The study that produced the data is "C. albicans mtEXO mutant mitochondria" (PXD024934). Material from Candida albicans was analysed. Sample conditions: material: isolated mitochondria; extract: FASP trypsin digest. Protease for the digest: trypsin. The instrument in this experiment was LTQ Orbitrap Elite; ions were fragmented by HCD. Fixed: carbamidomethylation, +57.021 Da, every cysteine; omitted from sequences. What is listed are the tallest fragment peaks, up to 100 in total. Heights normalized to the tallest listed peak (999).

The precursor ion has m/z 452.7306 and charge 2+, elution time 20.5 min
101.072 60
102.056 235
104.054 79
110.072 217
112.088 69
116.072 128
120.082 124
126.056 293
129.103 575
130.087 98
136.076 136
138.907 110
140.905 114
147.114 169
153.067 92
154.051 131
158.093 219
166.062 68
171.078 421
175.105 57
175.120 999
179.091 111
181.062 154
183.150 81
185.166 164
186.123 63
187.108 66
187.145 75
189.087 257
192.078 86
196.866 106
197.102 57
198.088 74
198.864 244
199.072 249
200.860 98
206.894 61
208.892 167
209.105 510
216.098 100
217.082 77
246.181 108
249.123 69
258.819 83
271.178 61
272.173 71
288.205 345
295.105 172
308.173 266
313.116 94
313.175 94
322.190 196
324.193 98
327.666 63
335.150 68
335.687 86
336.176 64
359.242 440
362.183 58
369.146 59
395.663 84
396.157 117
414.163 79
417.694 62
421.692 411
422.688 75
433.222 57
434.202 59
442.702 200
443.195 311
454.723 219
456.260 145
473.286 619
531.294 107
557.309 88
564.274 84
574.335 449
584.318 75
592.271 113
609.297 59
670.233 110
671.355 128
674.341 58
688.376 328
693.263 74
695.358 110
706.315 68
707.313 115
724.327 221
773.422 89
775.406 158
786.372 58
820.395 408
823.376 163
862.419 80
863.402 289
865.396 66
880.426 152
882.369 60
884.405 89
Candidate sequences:
1) ESNTNALR (prob. 99%)
Precursor mass error: +6.2 ppm
Share of listed intensity explained: 33%
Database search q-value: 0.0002
Neutral mass: 903.447 Da
Order not fixed by the main ion series: none
Fragment assignments: 102.056 = a1, 112.088 = immonium R-NH3, 158.093 = y1-NH3, 175.120 = y1, 189.087 = a2, 199.072 = b2-H2O, 217.082 = b2, 271.178 = y2-NH3, 288.205 = y2, 313.116 = b3-H2O, 335.687 = y6-H2O++, 336.176 = y6-NH3++, 359.242 = y3, 414.163 = b4-H2O, 456.260 = y4-NH3, 473.286 = y4, 557.309 = y5-NH3, 574.335 = y5, 671.355 = y6-NH3, 688.376 = y6, 775.406 = y7